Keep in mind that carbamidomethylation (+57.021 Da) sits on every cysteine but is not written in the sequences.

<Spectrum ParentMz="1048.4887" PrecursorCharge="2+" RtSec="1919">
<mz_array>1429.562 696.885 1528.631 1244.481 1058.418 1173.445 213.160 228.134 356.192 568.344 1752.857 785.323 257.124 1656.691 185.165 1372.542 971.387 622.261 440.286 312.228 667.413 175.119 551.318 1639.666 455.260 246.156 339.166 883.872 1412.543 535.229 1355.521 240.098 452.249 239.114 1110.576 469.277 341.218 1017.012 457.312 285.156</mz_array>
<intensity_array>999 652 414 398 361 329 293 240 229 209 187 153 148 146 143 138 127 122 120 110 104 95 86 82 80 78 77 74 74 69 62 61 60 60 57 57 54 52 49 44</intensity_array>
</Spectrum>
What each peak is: {"y1": 175.119, "y2": 246.156, "y4": 535.229, "y5": 622.261, "y6": 785.323, "y8": 971.387, "y9": 1058.418, "y10": 1173.445, "y11": 1244.481, "y12": 1372.542, "y13": 1429.562, "y14": 1528.631, "y15": 1656.691, "b2": 213.160, "b3": 312.228, "b4": 440.286, "b5": 568.344, "b6": 667.413, "y12-NH3": 1355.521, "y13-NH3": 1412.543, "y15-NH3": 1639.666, "y16-H2O++": 883.872, "b5-NH3": 551.318, "a2": 185.165, "internal VQ": 228.134, "internal QQ": 257.124, "internal QVG": 285.156, "internal VQQ": 356.192, "internal VVQQ": 455.260}
Putative peptide: LVVQQVGQADSGEYSCEAR
P(correct): 0.99
Modified residues: only the fixed ones
Molecular formula: C86H138N26O33S
Bond coverage: 15 of 18
Taxon: Homo sapiens
Residues the ladder does not order: L1-V2, G12-E13, C16-E17

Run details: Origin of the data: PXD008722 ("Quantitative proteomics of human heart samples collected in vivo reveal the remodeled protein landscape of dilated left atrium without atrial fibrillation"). The sample is from Homo sapiens. Conditions of this sample: material: right atrium biopsy; clinical group: mitral valve regurgitation; fraction: 10. Digest: trypsin. The measurements used Q Exactive as the mass spectrometer and HCD for fragmentation.